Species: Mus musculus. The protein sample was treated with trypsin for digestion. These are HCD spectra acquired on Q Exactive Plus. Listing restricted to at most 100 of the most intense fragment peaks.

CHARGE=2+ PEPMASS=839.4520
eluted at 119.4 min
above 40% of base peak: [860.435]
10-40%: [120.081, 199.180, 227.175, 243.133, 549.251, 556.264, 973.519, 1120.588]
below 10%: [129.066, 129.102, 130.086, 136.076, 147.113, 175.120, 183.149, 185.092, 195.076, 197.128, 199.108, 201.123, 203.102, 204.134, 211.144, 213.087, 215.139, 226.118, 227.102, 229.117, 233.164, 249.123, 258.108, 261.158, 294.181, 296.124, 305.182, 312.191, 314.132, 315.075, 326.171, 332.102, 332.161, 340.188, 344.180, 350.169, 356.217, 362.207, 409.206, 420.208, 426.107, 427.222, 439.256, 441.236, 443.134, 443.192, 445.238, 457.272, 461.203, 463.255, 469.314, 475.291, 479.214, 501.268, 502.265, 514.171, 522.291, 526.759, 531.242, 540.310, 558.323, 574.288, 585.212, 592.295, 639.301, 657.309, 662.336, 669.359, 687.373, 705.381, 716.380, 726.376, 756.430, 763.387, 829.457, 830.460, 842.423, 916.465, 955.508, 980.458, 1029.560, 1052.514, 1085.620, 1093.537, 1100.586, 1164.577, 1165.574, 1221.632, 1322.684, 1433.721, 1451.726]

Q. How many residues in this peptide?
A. Length: 15 residues.

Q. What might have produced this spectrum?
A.
1. ILETTFIPTIEDTGK (prob. 99%)

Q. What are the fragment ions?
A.
- 120.081: F immonium
- 129.102: y1-H2O+
- 130.086: y1-NH3+
- 147.113: y1+
- 183.149: internal IP-CO
- 185.092: internal TT-H2O
- 197.128: internal TI-H2O
- 199.108: internal PT
- 199.180: a2+
- 203.102: internal TT
- 204.134: y2+
- 211.144: internal IP
- 215.139: internal TI
- 227.175: b2+
- 233.164: internal FI-CO
- 243.133: internal LE
- 249.123: internal TF
- 261.158: internal FI
- 294.181: internal IPT-H2O
- 305.182: y3+
- 312.191: internal IPT
- 326.171: internal LET-H2O
- 332.161: internal TTF-H2O
- 344.180: internal LET
- 350.169: internal TTF
- 356.217: b3+
- 362.207: internal TFI
- 420.208: y4+
- 439.256: b4-H2O+
- 441.236: internal PTIE
- 463.255: internal TTFI
- 479.214: internal ETTF
- 531.242: y5-H2O+
- 549.251: y5+
- 556.264: internal PTIED
- 657.309: internal PTIEDT
- 662.336: y6+
- 687.373: b6-H2O+
- 705.381: b6+
- 763.387: y7+
- 842.423: y8-H2O+
- 860.435: y8+
- 955.508: y9-H2O+
- 973.519: y9+
- 1120.588: y10+
- 1221.632: y11+
- 1322.684: y12+
- 1433.721: y13-H2O+
- 1451.726: y13+

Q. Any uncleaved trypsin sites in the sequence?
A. Zero missed sites.